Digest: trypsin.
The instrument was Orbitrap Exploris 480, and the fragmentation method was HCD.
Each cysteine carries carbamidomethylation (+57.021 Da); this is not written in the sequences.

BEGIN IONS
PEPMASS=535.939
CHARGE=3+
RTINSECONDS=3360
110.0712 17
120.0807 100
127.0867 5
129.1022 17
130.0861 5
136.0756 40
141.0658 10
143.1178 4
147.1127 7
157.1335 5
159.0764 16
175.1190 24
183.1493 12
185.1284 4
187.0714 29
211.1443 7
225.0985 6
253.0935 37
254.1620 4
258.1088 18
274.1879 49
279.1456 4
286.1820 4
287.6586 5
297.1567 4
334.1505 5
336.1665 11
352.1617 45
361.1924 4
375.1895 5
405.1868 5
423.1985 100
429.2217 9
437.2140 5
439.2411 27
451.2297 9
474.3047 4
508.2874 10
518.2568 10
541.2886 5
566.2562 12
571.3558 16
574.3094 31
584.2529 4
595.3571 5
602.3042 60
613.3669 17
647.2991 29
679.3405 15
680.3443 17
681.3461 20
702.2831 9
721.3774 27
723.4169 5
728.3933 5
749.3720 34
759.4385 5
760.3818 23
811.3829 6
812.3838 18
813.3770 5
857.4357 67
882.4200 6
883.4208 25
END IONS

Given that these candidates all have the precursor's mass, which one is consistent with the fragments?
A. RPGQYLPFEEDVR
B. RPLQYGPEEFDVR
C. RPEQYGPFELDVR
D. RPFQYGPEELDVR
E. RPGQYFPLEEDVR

E. Matched fragment ions of the b and y series: 7 for A, 3 for B, 3 for C, 8 for D and 12 for E.

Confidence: 99%
Fragment annotation: 120.0807 (immonium F) | 136.0756 (immonium Y) | 175.1190 (y1) | 183.1493 (internal PL-28) | 211.1443 (internal PL) | 254.1620 (b2) | 274.1879 (y2) | 375.1895 (b6^2) | 429.2217 (y7^2) | 439.2411 (b4) | 518.2568 (y4) | 574.3094 (a5) | 584.2529 (internal PLEED) | 602.3042 (b5) | 647.2991 (y5) | 721.3774 (a6) | 749.3720 (b6) | 760.3818 (y6) | 857.4357 (y7)